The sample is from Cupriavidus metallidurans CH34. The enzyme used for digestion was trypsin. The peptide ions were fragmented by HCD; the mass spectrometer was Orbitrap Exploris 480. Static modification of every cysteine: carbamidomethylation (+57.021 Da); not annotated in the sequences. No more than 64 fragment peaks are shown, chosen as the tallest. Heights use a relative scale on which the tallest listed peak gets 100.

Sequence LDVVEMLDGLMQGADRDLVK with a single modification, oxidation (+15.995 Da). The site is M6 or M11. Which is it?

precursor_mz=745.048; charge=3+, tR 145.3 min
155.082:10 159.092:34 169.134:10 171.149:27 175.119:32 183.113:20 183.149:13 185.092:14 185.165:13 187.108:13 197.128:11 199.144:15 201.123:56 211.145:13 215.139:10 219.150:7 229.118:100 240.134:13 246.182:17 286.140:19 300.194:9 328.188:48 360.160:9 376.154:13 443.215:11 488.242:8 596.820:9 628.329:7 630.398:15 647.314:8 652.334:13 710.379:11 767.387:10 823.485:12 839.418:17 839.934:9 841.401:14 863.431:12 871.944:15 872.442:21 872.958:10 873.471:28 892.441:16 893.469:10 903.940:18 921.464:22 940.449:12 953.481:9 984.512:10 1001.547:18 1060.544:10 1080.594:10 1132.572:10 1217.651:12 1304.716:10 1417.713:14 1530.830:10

M6 accounts for y10 at 1132.572 and y13 at 1417.713, which M11 cannot do. Site assignment: M6 (LDVVEM[+15.9949]LDGLMQGADRDLVK).

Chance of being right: 0.98
Peaks accounted for:
246.182: y2
630.398: y5
873.471: y8
1001.547: y9
1132.572: y10
1417.713: y13
839.418: y15(2+)
903.940: y16(2+)
953.481: y17(2+)
229.118: b2
328.188: b3
984.512: y9-NH3
871.944: y16-CH4SO(2+)
201.123: a2
300.194: a3
286.140: int(LDG)
376.154: int(VEM[+15.9949])
443.215: int(DVVE)
872.442: y16-CH4SO(2+) isotope